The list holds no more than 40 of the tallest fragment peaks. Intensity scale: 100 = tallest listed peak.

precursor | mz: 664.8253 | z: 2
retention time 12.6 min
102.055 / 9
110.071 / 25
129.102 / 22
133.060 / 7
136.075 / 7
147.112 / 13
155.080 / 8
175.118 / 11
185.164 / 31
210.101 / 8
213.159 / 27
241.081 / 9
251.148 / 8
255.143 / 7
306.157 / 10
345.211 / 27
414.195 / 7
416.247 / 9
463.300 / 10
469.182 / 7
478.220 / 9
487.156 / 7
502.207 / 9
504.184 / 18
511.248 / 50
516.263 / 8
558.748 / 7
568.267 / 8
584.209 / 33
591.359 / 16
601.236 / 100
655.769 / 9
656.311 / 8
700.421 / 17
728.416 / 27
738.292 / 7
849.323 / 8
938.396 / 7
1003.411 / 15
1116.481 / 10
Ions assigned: 133.060 y1, 504.184 y4, 601.236 y5, 738.292 y6, 1003.411 y8, 502.207 y8++, 558.748 y9++, 213.159 b2, 463.300 b4, 591.359 b5, 728.416 b6, 487.156 y4-NH3, 584.209 y5-NH3, 849.323 y7-NH3, 185.164 a2, 700.421 a6, 656.311 precursor-NH3++, 251.148 LH internal, 469.182 PPC[+57.0215]N internal, 516.263 LHQH internal, 110.071 Imm-H
Possible sequences:
1) VILHQHPPC[+57.0215]NN (99%)
Modified residues: carbamidomethylation on C9
Chemical formula: C57H89N19O16S
Error: -7.1 ppm
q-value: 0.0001
Cleavage: one end was not made by the enzyme
Residues whose order the peaks leave open: V1-I2, P8-N10

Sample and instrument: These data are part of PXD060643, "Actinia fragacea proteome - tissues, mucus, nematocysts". Sample from Actinia fragacea. The sample: extract: SDT buffer protein extract, trypsin digest. Proteins were cut into peptides with trypsin. The instrument in this experiment was Q Exactive HF; ions were fragmented by HCD.